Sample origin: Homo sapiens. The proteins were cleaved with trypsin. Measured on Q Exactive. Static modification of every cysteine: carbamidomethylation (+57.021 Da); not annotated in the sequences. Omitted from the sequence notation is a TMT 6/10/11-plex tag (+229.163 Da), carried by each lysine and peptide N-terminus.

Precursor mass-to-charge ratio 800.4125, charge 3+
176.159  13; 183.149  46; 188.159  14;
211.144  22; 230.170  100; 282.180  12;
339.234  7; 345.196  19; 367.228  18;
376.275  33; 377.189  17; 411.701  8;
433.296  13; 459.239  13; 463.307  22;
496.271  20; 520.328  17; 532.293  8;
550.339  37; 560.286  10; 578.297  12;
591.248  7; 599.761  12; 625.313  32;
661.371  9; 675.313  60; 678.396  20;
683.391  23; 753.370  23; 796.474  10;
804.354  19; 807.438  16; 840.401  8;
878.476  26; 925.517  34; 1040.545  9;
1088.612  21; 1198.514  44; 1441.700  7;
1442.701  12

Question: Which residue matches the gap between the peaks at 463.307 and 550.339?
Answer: The match is serine (S): gap 87.032, residue mass 87.032.

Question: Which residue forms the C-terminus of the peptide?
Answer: Lysine [K].

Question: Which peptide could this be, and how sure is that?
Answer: HEEQSNEDIPIAEQSSK
Reliability: probable

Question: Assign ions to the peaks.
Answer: 183.149 (internal-IP-28) | 211.144 (internal-IP) | 230.170 (cleaved tag) | 282.180 (internal-PIA) | 339.234 (a1) | 367.228 (b1) | 376.275 (y1) | 377.189 (b4^2) | 411.701 (b5-18^2) | 463.307 (y2) | 496.271 (b2) | 550.339 (y3) | 591.248 (b8-17^2) | 599.761 (b8^2) | 625.313 (b3) | 661.371 (y4-17) | 678.396 (y4) | 753.370 (b4) | 807.438 (y5) | 840.401 (b5) | 878.476 (y6) | 1088.612 (y8) | 1198.514 (b8)

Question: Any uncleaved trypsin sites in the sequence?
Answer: There are none.

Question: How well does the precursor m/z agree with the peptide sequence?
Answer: With a calculated m/z of 800.4079, the error comes to +5.8 ppm.